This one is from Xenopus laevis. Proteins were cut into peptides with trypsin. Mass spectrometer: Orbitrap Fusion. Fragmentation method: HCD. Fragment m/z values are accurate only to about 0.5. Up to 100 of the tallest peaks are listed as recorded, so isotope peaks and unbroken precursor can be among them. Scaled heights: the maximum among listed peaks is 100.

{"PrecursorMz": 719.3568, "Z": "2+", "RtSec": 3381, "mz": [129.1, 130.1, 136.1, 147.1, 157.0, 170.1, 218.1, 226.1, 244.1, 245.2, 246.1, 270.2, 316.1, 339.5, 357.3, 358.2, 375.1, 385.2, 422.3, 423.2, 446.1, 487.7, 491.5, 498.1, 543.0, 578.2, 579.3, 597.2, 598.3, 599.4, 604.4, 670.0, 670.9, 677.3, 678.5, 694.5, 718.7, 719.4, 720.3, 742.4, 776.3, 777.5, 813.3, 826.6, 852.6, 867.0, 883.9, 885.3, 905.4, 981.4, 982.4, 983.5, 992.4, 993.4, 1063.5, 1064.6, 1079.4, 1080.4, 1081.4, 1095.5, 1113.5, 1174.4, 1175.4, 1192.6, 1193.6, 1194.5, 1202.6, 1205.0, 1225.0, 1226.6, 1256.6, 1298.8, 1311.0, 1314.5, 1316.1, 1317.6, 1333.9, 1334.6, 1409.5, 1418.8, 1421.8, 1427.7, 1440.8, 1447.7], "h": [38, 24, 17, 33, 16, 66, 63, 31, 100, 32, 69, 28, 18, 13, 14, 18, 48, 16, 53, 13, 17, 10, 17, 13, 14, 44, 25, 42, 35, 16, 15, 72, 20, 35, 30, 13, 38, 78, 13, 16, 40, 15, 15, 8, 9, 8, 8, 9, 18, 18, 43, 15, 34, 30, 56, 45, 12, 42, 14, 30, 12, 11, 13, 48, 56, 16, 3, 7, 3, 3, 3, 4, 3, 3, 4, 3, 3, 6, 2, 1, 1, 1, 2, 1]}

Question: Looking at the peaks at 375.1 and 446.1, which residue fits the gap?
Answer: The gap is 71.0, which matches alanine (A), residue mass 71.0.

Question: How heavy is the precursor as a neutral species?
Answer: From (m/z − 1.00728) × 2 we get 1436.699 Da.

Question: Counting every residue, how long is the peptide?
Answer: 13 residues long.

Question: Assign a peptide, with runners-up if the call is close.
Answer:
#1 NMEASEVVGVFQK	firm

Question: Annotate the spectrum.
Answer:
y1-H2O+: 129.1
y1+: 147.1
a2+: 218.1
b2+: 246.1
y6++: 339.5
b3-NH3+: 358.2
b3+: 375.1
y3+: 422.3
y3+ 13C: 423.2
b4+: 446.1
y5+: 578.2
y11++: 597.2
y6+: 677.3
y7+: 776.3
y7+ 13C: 777.5
y8+: 905.4
y9+: 992.4
y10+: 1063.5
y10+ 13C: 1064.6
y11+: 1192.6